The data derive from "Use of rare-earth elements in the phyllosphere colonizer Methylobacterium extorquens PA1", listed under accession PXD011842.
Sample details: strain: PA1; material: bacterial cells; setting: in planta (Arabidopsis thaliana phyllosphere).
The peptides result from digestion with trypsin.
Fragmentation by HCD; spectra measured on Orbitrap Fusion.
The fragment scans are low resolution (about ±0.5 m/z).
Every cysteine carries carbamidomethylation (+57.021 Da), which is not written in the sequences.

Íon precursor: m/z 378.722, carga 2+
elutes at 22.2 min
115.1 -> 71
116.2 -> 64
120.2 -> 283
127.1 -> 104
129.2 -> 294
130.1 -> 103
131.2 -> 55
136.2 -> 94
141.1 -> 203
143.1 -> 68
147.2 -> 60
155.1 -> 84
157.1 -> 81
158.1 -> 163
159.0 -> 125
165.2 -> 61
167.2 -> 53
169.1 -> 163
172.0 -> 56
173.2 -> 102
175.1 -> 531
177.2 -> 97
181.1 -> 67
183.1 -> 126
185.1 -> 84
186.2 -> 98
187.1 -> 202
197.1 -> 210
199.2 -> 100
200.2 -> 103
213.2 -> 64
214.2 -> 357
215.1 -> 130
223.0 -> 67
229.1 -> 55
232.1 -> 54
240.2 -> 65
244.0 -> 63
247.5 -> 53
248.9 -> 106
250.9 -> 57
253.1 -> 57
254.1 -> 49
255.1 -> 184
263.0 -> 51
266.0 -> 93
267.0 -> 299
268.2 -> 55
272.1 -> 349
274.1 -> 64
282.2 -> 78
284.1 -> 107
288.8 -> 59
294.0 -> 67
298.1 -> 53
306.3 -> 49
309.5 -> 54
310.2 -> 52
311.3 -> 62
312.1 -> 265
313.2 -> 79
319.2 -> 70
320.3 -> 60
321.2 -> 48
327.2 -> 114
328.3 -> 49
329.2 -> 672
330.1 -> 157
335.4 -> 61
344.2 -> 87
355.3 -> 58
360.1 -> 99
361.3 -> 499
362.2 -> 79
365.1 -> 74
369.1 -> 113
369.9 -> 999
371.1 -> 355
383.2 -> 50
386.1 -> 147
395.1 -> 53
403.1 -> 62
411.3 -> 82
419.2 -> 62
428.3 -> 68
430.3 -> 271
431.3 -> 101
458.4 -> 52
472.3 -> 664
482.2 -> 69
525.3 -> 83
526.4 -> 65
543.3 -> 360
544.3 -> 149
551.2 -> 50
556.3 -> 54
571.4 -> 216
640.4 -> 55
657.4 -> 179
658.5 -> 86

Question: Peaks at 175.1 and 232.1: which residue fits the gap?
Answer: Difference 57.0, in line with glycine (G) (residue mass 57.0).

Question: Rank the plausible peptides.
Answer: {"VNLTPGR": 0.99}

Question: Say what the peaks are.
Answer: y(1)-H2O (157.1), y(1) (175.1), a(2) (186.2), b(2)-NH3 (197.1), b(2) (214.2), y(2) (232.1), y(5)++ (272.1), b(3)-NH3 (310.2), b(3) (327.2), y(3) (329.2), precursor-H2O++ (369.9), b(4) (428.3), y(4) (430.3), y(4) 13C (431.3), b(5) (525.3), y(5) (543.3), y(5) 13C (544.3), y(6) (657.4), y(6) 13C (658.5)

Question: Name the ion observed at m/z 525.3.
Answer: You are looking at b(5) at m/z 525.3, which corresponds to the first 5 residues (VNLTP), charge 1+.

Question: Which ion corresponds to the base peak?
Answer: The ion precursor-H2O++ accounts for m/z 369.9: the whole peptide after loss of water.